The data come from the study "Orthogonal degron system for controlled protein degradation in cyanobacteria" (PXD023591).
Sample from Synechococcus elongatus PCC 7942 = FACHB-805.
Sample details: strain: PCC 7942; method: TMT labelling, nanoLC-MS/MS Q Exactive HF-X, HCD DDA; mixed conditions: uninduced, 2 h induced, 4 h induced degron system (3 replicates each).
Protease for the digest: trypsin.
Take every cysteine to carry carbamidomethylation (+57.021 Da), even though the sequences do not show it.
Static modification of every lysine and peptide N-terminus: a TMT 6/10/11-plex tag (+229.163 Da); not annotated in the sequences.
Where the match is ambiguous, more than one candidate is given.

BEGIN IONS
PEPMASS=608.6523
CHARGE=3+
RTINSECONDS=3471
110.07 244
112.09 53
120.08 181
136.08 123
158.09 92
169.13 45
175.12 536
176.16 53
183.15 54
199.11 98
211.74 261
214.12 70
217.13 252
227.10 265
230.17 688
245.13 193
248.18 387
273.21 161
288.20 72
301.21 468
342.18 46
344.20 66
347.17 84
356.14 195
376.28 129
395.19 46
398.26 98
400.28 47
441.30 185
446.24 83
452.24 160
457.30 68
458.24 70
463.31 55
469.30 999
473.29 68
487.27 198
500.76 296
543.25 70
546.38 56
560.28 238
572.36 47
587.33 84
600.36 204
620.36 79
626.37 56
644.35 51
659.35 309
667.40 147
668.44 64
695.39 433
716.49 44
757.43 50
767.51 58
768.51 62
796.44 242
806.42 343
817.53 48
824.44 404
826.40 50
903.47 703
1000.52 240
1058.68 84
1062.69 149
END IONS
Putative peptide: APAPEEPPFVNVGDR
Assignment confidence: confident
Mods: only the fixed ones; Chemical formula: C79[13C]4H127N20[15N]O25; Calculated mass: 1822.9417 Da; Precursor error: -3.6 ppm; Matched intensity: 74%; Bond coverage: 12 of 14; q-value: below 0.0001; From protein: Biotin carboxyl carrier protein of acetyl-CoA carboxylase (accB, Q54761); Position in protein: 94-108; Taxon: Synechococcus elongatus; Measured neutral mass: 1822.935 Da
Fragment assignments: [(112.09, "immonium R-17"), (120.08, "immonium F"), (158.09, "y1-17"), (175.12, "y1"), (199.11, "int(PE-28)"), (214.12, "int(VN)"), (217.13, "int(PF-28)"), (227.10, "int(PE)"), (230.17, "cleaved tag"), (245.13, "int(PF)"), (273.21, "a1"), (301.21, "b1"), (342.18, "int(PPF)"), (344.20, "int(PFV)"), (347.17, "y3"), (356.14, "int(PEE)"), (395.19, "int(PAPE)"), (398.26, "b2"), (441.30, "a3"), (446.24, "y4"), (452.24, "y8^2+"), (458.24, "int(PFVN)"), (469.30, "b3"), (500.76, "y9^2+"), (543.25, "y5-17"), (560.28, "y5"), (659.35, "y6"), (667.40, "a5"), (695.39, "b5"), (796.44, "a6"), (806.42, "y7"), (824.44, "b6"), (903.47, "y8"), (1000.52, "y9")]